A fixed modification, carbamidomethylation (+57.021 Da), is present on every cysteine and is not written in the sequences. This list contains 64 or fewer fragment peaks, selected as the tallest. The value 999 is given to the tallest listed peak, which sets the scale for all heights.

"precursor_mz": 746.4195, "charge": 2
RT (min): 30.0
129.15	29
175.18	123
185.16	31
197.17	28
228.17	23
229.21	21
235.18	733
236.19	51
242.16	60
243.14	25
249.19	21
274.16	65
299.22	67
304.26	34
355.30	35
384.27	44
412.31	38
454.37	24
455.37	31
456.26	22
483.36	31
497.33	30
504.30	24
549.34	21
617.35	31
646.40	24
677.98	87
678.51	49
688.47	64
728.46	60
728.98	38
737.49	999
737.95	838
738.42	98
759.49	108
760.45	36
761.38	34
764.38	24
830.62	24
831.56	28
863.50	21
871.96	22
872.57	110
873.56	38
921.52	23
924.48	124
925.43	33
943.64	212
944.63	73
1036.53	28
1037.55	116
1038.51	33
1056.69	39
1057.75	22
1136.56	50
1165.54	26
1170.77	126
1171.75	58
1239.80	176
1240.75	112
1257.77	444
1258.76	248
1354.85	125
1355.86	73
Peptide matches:
1) HPSNIALAAITLDR: 0.99
Mods: none
Precursor mass error: +2.6 ppm
Bonds covered: 11 of 13
Protein: Luciferase family protein (Nmar_1109, A9A4M7)
Residues: 89-102
Taxon: Nitrosopumilus maritimus
Neutral mass: 1490.824 Da
Residues whose order the peaks leave open: T11-D13
Peak assignments:
  175.18 y1+
  235.18 b2+
  304.26 b3-H2O+
  504.30 y4+
  549.34 b5+
  617.35 y5+
  677.98 y13++
  688.47 y6+
  737.49 precursor-H2O++
  759.49 y7+
  760.45 y7+ iso1
  872.57 y8+
  873.56 y8+ iso1
  943.64 y9+
  944.63 y9+ iso1
  1056.69 y10+
  1057.75 y10+ iso1
  1170.77 y11+
  1171.75 y11+ iso1
  1239.80 y12-H2O+
  1257.77 y12+
  1258.76 y12+ iso1
  1354.85 y13+
  1355.86 y13+ iso1

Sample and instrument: Organism(s): Nitrosopumilus maritimus SCM1. Recorded for this sample: strain: SCM1; material: whole cells; medium: trace metal clean medium with 1 mM ammonia. Protein cleavage by trypsin. Note that the instrument was Orbitrap Fusion. Fragments were measured at unit resolution, so match them within 0.5 m/z.